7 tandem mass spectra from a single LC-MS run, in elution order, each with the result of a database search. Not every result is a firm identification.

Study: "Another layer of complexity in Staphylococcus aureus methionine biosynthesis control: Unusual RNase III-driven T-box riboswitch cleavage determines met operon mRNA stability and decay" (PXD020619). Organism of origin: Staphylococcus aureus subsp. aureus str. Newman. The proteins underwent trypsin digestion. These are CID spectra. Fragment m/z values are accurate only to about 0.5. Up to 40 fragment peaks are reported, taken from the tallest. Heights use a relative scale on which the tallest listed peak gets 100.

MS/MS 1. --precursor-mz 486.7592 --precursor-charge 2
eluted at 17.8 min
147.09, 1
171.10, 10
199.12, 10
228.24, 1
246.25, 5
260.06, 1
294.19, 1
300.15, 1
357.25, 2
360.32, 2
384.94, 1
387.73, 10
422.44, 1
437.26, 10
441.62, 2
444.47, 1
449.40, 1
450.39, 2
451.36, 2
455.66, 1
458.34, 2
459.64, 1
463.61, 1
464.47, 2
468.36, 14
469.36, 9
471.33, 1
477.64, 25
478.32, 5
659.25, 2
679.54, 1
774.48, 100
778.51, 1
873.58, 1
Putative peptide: VVN(deam)GNQNVK
ID confidence: 95%
Annotation: 171.10 = a2, 199.12 = b2, 246.25 = y2, 387.73 = y7++, 437.26 = y8++, 468.36 = b5-NH3, 477.64 = parent-H2O++, 659.25 = y6, 774.48 = y7

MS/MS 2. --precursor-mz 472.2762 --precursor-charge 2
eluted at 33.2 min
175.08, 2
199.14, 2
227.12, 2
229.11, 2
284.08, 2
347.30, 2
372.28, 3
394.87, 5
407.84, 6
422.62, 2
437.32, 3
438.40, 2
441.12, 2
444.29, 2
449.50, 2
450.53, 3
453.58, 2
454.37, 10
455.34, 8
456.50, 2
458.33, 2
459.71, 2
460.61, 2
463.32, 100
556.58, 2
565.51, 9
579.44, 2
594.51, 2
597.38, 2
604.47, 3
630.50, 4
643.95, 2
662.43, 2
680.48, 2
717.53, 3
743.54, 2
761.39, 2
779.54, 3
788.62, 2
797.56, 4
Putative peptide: (+26)-EAIKETVK
ID confidence: 85%
Other possibilities: other (confidence 15%)
Annotation: 199.14 = a2, 227.12 = b2, 347.30 = y3, 394.87 = y7++, 458.33 = y4-H2O, 463.32 = parent-H2O++, 579.44 = b5-H2O, 597.38 = b5, 604.47 = y5, 680.48 = b6-H2O, 717.53 = y6, 779.54 = b7-H2O, 788.62 = y7, 797.56 = b7

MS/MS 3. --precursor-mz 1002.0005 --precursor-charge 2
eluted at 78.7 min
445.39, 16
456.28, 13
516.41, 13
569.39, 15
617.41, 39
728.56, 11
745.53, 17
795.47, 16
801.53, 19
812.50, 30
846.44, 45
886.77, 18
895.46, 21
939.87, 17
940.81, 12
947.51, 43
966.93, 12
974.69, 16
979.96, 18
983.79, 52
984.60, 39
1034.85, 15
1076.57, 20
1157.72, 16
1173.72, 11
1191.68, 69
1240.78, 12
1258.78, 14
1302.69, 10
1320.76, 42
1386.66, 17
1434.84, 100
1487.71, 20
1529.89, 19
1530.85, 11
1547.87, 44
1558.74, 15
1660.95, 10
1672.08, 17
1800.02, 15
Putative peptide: unidentified

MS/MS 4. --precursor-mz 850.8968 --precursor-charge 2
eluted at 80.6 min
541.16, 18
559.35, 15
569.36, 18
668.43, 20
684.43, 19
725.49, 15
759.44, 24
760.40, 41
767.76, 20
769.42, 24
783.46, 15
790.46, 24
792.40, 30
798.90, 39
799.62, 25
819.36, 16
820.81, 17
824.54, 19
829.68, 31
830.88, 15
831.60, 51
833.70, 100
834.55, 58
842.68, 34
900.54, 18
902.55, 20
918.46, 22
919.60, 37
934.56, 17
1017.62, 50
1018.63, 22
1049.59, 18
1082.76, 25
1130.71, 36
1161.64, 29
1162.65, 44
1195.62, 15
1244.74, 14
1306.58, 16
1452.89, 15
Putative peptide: (+26)-LGISDGDVEETEDAPK
ID confidence: 35%
Other possibilities: other (confidence 65%)
Annotation: 559.35 = y5, 569.36 = b6, 684.43 = b7, 783.46 = b8, 900.54 = y8-H2O, 918.46 = y8, 1017.62 = y9, 1018.63 = y9 13C

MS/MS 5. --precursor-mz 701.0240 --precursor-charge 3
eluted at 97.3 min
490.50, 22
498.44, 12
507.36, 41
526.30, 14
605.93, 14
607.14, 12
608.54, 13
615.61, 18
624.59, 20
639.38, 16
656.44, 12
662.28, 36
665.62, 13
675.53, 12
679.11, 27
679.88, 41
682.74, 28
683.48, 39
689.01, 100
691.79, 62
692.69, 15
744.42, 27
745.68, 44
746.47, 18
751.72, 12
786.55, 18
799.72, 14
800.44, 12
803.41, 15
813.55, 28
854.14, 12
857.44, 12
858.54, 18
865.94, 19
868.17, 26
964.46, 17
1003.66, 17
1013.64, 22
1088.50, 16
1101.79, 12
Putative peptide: (cam)-TEELPADFQPQVATTQLR
ID confidence: 30%
Other possibilities: other (confidence 70%)
Annotation: 507.36 = y9++, 786.55 = y14++, 813.55 = b7, 1013.64 = y9, 1088.50 = b9

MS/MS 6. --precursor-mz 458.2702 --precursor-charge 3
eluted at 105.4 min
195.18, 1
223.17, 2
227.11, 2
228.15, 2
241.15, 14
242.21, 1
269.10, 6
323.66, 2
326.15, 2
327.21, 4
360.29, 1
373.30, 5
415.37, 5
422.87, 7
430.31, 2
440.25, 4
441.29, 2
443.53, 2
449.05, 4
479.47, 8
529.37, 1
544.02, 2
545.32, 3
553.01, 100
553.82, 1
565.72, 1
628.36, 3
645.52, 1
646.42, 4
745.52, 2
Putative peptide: (+26)-EIFLVVTGANKR
ID confidence: 45%
Other possibilities: (+26)-EIFIVVTGANKR (confidence 45%)
The I/L forms fit the peaks equally well.
Annotation for the leading candidate: 241.15 = a2, 269.10 = b2, 373.30 = y7++, 422.87 = y8++, 479.47 = y9++, 544.02 = y10-H2O++, 545.32 = y5, 553.01 = y10++, 628.36 = b5, 646.42 = y6

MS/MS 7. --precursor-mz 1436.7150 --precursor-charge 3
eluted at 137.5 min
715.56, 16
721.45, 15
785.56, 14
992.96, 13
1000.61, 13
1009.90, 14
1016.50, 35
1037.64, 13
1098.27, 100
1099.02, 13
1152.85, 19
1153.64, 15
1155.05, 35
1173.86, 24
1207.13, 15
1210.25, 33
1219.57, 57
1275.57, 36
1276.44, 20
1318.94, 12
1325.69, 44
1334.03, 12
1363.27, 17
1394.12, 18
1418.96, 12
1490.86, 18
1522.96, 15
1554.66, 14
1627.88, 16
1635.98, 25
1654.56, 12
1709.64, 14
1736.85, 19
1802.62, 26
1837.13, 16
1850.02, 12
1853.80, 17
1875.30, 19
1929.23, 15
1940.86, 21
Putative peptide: LIGGSGNYQFYQTNDVIEIPDAN(deam)QFEIVHSELLNQNVK
ID confidence: 40%
Other possibilities: LIGGSGNYQFYQTNDVIEIPDANQ(deam)FEIVHSELLNQNVK (confidence 10%); LIGGSGNYQFYQTNDVIEIPDANQFEIVHSELLNQNVK as its M+1 isotope (confidence 10%); other (confidence 40%)
Annotation for the leading candidate: 715.56 = y6, 992.96 = y17++, 1000.61 = b18++, 1037.64 = b10, 1098.27 = y19++, 1155.05 = y20++, 1219.57 = y21++, 1275.57 = y32+++, 1325.69 = y23++, 1394.12 = b25++ or y12, 1490.86 = y26++, 1522.96 = y13, 1853.80 = b33++ or b17-NH3, 1940.86 = y33++